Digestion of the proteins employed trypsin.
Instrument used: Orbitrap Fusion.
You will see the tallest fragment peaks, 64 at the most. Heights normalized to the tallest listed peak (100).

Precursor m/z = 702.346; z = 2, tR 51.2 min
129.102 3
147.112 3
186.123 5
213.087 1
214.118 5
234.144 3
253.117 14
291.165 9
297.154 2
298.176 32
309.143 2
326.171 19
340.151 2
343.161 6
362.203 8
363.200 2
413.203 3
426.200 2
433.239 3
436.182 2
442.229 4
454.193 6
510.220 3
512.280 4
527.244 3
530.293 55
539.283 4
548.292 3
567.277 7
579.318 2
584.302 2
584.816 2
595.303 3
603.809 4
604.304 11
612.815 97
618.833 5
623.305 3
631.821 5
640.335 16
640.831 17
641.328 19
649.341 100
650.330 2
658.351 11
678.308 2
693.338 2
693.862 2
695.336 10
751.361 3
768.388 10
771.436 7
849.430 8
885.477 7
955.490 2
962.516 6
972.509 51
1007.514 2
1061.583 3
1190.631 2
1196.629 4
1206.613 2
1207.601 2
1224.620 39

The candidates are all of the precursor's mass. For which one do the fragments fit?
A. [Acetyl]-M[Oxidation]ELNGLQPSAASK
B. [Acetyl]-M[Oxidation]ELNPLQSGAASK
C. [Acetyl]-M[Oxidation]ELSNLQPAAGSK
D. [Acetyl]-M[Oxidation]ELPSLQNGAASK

[Acetyl]-M[Oxidation]ELSNLQPAAGSK (C).

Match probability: 99%
Annotation:
y1-18	129.102
y1	147.112
y2	234.144
y3	291.165
internal-QPA	297.154
y4	362.203
y5	433.239
y6-18	512.280
y6	530.293
y7-18	640.335
y7-17	641.328
y7	658.351
p-18^2+	693.338
y8	771.436
y9	885.477
y10-17	955.490
y10	972.509
y12-18	1196.629